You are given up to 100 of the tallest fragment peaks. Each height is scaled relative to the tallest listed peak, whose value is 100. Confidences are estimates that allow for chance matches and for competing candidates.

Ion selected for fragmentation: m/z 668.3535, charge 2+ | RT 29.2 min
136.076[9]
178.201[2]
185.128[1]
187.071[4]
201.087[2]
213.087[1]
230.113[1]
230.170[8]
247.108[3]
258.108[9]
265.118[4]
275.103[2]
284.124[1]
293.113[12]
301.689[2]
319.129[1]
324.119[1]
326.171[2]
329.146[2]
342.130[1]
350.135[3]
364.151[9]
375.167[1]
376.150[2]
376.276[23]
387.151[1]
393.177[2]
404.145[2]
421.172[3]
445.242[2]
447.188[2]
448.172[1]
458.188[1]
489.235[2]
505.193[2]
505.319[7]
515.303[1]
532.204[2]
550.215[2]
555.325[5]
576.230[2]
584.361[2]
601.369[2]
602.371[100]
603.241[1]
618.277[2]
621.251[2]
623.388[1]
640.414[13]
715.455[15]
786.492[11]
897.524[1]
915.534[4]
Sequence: AGEYEALPEK[+229.1629]
Confidence: 99%
Other contenders: none close
Mods: a TMT 6/10/11-plex tag on K10 | Matched intensity: 80% | Bond coverage: 7 of 9 | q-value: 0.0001
Matched peaks:
- y1, 376.276
- y2, 505.319
- y3, 602.371
- y4, 715.455
- y5, 786.492
- y6, 915.534
- b3, 258.108
- b4, 421.172
- b5, 550.215
- b6, 621.251
- y3-H2O, 584.361
- y6-H2O, 897.524
- b5-H2O, 532.204
- b6-H2O, 603.241
- a3, 230.113
- a4, 393.177
- int. AL, 185.128
- int. GE, 187.071
- int. EA, 201.087
- int. EY-CO, 265.118
- int. EY-H2O, 275.103
- int. EY, 293.113
- int. GEY, 350.135
- int. YEA, 364.151
- Y immonium, 136.076
- whole tag, 230.170

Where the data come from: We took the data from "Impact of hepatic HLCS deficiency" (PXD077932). Species: Mus musculus. Conditions of this sample: run type: fraction series; material: liver; genotype: Hlcs floxed; time: 24 h fasted; tmt mix: eGFP-injected control and iCre-injected Hlcs liver knockout; fraction: 2. Proteins were digested with trypsin. Instrument: Orbitrap Fusion Lumos, HCD.